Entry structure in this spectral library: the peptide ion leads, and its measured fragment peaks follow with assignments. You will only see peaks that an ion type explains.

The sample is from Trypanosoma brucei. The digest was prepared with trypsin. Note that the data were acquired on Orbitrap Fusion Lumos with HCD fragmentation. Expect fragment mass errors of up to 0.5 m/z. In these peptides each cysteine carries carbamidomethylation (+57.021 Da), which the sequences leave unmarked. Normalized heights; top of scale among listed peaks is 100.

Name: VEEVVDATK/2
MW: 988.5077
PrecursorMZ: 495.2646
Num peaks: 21
129.2 24 y1-H2O
147.1 17 y1
201.2 100 a2
229.1 62 b2
248.2 25 y2
319.2 31 y3
340.2 7 b3-H2O
358.2 18 b3
434.2 40 y4
435.2 12 y4+i
486.4 42 p-H2O^2
533.3 37 y5
534.3 11 y5+i
632.4 27 y6
633.4 10 y6+i
743.5 18 y7-H2O
761.5 53 y7
762.4 21 y7+i
872.5 10 y8-H2O
890.5 24 y8
891.5 16 y8+i
Posterior probability: 99%